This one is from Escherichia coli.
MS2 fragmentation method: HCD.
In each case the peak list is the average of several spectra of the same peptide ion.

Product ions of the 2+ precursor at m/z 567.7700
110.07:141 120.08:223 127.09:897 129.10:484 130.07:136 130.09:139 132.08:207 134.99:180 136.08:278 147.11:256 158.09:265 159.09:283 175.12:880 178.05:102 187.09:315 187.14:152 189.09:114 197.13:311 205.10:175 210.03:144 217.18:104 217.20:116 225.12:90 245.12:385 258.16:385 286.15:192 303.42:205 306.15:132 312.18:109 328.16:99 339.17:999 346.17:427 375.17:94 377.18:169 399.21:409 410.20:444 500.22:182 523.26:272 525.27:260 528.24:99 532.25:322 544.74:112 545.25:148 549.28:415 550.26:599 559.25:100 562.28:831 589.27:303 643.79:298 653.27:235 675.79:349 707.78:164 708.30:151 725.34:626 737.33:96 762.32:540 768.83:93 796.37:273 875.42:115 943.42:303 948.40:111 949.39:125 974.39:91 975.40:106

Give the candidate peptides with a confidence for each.
  Q(pyro)INAYYSHR (confidence 0.99)

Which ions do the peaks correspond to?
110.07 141 imm H
120.08 223 ?
127.09 897 ?
129.10 484 ?
130.07 136 ?
130.09 139 ?
132.08 207 ?
134.99 180 ?
136.08 278 imm Y
147.11 256 ?
158.09 265 y1-NH3
159.09 283 ?
175.12 880 y1
178.05 102 ?
187.09 315 ?
187.14 152 ?
189.09 114 ?
197.13 311 a2
205.10 175 ?
210.03 144 ?
217.18 104 ?
217.20 116 ?
225.12 90 b2
245.12 385 ?
258.16 385 ?
286.15 192 ?
303.42 205 ?
306.15 132 ?
312.18 109 y2
328.16 99 ?
339.17 999 b3
346.17 427 ?
375.17 94 ?
377.18 169 ?
399.21 409 y3
410.20 444 b4
500.22 182 ?
523.26 272 ?
525.27 260 ?
528.24 99 ?
532.25 322 ?
544.74 112 ?
545.25 148 y4-NH3
549.28 415 ?
550.26 599 ?
559.25 100 precursor-NH3^2
562.28 831 y4
589.27 303 ?
643.79 298 ?
653.27 235 ?
675.79 349 ?
707.78 164 ?
708.30 151 ?
725.34 626 y5
737.33 96 ?
762.32 540 ?
768.83 93 ?
796.37 273 y6
875.42 115 ?
943.42 303 ?
948.40 111 ?
949.39 125 ?
974.39 91 ?
975.40 106 ?

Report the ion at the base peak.
You are looking at b3 at m/z 339.17, which corresponds to the first 3 residues (QIN), charge 1+.